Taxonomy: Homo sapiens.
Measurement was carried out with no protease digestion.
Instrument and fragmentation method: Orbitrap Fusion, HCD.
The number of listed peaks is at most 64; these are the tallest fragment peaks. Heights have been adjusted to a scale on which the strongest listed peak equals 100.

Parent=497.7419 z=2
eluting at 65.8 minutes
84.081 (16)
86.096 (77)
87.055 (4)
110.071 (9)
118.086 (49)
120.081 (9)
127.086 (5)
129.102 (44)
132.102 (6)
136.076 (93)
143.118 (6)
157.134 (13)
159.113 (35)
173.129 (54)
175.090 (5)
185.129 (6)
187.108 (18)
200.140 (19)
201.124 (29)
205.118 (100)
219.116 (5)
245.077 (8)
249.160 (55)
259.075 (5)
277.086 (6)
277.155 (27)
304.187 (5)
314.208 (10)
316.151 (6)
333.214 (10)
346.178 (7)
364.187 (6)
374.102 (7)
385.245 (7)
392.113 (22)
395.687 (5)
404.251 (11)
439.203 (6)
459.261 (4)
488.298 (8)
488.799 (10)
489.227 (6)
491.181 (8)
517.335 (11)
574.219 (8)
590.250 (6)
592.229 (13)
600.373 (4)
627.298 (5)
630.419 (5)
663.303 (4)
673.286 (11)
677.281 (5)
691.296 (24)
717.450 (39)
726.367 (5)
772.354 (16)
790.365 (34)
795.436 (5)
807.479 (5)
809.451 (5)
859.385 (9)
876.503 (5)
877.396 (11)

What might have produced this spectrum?
SLDEM(+15.99)VVSV 0.99

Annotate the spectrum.
86.096	imm(L/I)
118.086	y(1)+
173.129	a(2)+
187.108	y(2)-H2O+
201.124	b(2)+
205.118	y(2)+
245.077	internal-DE
259.075	internal-EM(+15.99)-H2O
277.086	internal-EM(+15.99)
304.187	y(3)+
316.151	b(3)+
346.178	internal-M(+15.99)VV
374.102	internal-DEM(+15.99)-H2O
385.245	y(4)-H2O+
392.113	internal-DEM(+15.99)
489.227	prec-NH3++
491.181	internal-DEM(+15.99)V
574.219	b(5)-H2O+
592.229	b(5)+
627.298	b(6)-CH4SO+
663.303	a(6)+
673.286	b(6)-H2O+
691.296	b(6)+
726.367	b(7)-CH4SO+
772.354	b(7)-H2O+
790.365	b(7)+
859.385	b(8)-H2O+
877.396	b(8)+
Further peaks fit a co-eluting peptide: YLSLIAKSV [z=2] - b(2)+ 277.155, y(3)+ 333.214, b(3)+ 364.187, y(4)+ 404.251, y(5)+ 517.335, y(6)+ 630.419, y(7)+ 717.450